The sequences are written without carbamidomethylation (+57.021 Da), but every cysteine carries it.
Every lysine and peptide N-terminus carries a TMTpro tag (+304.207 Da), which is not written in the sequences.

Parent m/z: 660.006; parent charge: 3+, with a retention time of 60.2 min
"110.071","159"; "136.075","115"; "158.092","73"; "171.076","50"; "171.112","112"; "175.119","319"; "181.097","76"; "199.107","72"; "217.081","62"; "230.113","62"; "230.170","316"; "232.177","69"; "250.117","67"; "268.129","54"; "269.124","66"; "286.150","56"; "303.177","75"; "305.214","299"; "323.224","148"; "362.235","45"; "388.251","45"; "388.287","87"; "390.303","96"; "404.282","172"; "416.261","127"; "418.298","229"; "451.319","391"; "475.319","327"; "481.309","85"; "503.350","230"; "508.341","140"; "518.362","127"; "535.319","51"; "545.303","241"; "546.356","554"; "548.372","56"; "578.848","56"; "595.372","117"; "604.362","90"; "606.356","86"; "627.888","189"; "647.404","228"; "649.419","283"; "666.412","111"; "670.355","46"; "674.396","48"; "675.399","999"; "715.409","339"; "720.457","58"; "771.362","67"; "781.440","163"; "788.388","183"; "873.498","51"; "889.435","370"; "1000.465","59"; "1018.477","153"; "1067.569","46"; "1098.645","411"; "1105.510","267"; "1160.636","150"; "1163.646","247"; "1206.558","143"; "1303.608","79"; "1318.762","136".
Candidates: {"LGAEPTSETQDELQR": "high, 99%"}
Modifications: only the fixed ones | Bonds covered: 13 of 14 | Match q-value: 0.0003 | Protein match: Nuclear valosin-containing protein-like (Nvl, Q9DBY8) | Residues: 515-529 | Precursor neutral mass: 1976.996 Da | Order taken from the database: Q10-D11
Fragment ions:
675.399 b(4)
546.356 b(3)
889.435 y(7)
475.319 b(2)
175.119 y(1)
305.214 tag ion
1105.510 y(9)
545.303 y(4)
418.298 b(1)
647.404 a(4)
788.388 y(6)
1018.477 y(8)
1206.558 y(10)
518.362 a(3)
416.261 y(3)
171.112 internal PT-CO
390.303 a(1)
1303.608 y(11)
181.097 internal PT-H2O
303.177 y(2)
158.092 y(1)-NH3
199.107 internal PT
771.362 y(6)-NH3
217.081 internal SE
230.113 internal TQ
1000.465 y(8)-H2O
286.150 y(2)-NH3
873.498 b(6)
Likely co-fragmented peptide: VVYDTQGADGASGK/3 at m/z 659.36, with y(1) 451.319, b(2) 503.350, y(2) 508.341, y(3) 595.372, b(3) 666.412, b(4) 781.440, b(7) 1067.569

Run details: The sample comes from Mus musculus. Sample conditions: material: chondrocytes; extract: total protein (unenriched); fraction: 02. Digest: trypsin. MS/MS acquired on Orbitrap Fusion Lumos.